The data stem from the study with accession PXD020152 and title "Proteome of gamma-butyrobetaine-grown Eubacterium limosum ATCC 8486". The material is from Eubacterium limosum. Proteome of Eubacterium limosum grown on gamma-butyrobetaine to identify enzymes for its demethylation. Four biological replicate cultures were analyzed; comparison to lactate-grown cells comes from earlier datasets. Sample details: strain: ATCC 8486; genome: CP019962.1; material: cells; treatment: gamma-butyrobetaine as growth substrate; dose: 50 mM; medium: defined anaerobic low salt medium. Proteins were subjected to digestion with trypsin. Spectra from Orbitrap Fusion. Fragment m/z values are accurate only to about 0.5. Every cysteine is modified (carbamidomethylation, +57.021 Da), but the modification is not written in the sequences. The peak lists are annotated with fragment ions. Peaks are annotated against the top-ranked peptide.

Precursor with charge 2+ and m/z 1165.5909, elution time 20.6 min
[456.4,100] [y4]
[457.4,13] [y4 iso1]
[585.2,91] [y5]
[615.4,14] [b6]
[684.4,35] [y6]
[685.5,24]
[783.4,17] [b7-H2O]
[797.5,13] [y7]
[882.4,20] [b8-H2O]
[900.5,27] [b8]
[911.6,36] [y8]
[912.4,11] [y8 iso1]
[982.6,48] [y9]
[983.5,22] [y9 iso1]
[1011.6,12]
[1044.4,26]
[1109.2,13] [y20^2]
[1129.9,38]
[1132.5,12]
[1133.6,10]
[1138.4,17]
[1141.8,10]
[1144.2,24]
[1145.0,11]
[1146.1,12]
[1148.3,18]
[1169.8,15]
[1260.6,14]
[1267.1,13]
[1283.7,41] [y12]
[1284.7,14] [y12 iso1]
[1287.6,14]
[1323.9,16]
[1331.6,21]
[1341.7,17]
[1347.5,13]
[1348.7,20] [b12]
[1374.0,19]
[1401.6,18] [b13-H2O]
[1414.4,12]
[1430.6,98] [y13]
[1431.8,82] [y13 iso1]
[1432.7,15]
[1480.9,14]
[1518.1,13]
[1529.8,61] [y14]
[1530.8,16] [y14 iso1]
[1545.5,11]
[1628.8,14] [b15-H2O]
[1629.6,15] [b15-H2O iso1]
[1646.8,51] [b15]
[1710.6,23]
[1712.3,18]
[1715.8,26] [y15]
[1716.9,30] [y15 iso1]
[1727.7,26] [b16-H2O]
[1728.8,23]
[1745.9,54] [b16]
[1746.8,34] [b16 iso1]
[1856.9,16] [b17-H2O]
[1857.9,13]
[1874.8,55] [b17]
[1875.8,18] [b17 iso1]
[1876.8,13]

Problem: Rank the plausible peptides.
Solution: {"LEGTVDWVFDGEANIVEPIAR": "99%"}

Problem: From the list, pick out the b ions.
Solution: b6, b8, b12, b15, b16 and b17.

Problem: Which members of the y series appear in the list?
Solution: y4, y5, y6, y7, y8, y9, y12, y13, y14, y15 and y20.

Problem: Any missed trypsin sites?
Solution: No, none.